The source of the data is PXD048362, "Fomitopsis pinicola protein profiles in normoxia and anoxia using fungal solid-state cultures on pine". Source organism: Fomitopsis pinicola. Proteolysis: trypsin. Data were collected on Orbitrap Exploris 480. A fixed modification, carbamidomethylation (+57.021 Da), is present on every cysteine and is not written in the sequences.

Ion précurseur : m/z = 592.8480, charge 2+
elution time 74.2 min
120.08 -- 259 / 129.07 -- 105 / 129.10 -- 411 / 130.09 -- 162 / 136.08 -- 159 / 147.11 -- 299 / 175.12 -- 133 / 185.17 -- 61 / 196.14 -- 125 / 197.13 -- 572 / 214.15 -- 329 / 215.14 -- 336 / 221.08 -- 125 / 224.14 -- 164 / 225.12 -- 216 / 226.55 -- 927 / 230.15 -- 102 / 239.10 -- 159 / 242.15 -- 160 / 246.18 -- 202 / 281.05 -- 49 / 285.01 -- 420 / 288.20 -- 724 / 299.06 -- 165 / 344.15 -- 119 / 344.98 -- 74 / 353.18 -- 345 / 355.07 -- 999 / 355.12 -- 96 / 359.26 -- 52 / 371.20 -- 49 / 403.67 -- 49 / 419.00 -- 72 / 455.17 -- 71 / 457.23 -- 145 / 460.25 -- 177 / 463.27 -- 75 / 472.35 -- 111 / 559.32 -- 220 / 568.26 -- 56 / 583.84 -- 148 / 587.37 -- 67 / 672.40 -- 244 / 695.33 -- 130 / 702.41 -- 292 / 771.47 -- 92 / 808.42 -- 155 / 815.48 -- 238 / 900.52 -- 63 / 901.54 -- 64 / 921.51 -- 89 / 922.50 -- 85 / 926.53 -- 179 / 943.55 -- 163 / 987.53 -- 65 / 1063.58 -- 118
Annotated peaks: 147.11 [y1] | 246.18 [y2] | 359.26 [y3] | 472.35 [y4] | 587.37 [y5] | 702.41 [y6] | 815.48 [y7] | 943.55 [y8] | 242.15 [b2] | 129.10 [y1-H2O] | 130.09 [y1-NH3] | 926.53 [y8-NH3] | 463.27 [y8-H2O²⁺] | 224.14 [b2-H2O] | 225.12 [b2-NH3] | 353.18 [b3-NH3] | 695.33 [b6-H2O] | 808.42 [b7-H2O] | 921.51 [b8-H2O] | 922.50 [b8-NH3] | 214.15 [a2] | 583.84 [p-H2O²⁺] | 344.15 [internal IDD] | 457.23 [internal IDDL]
Matches: {"QLQIDDLLVK": "almost certain"}
Precursor mass error: +0.2 ppm
Cleavages seen: 8 of 9
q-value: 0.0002
Residues whose order the peaks leave open: Q1-L2
Looks chimeric with: EIQLTKYEVLVGDIR (3+, m/z 592.67): 175.12 [y1] | 288.20 [y2] | 460.25 [y4] | 559.32 [y5] | 672.40 [y6] | 771.47 [y7] | 900.52 [y8] | 1063.58 [y9]